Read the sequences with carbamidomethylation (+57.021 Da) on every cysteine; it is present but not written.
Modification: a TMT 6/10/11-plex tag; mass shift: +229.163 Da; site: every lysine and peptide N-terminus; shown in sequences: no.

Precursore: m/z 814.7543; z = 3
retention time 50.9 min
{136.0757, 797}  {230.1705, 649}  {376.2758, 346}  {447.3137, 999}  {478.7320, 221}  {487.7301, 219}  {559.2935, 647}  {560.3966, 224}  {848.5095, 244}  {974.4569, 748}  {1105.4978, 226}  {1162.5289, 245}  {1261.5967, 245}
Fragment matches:
376.28 y1 +K
447.31 y2 +A
560.40 y3 +I
848.51 y6 +SNS
559.29 b3 +DVD
974.46 b7
1105.50 b8 +M
1162.53 b9 +G
1261.60 b10 +V
136.08 imm(Y)
230.17 whole tag
Best candidate: DVDQTEGMGVAYVSNSIAK, probability 99%
Modifications: only the fixed ones
Formula: C99[13C]8H174N24[15N]2O36S
Calculated monoisotopic mass: 2441.2514 Da
Precursor error: -4.2 ppm
Intensity explained: 92%
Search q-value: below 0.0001
Source protein: Gelsolin (gsna, A0A8M9P366)
Protein positions: 346-364
Observed mass: 2441.241 Da

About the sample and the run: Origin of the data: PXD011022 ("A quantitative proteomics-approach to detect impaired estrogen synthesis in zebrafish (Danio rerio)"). Sample species: Danio rerio. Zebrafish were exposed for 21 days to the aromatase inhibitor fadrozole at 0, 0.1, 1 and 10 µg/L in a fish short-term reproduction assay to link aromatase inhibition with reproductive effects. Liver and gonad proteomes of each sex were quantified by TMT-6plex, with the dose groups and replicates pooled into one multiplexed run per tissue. Sample conditions: material: testis; time: 21 days exposure. Digested with trypsin. Instrument of acquisition: Q Exactive.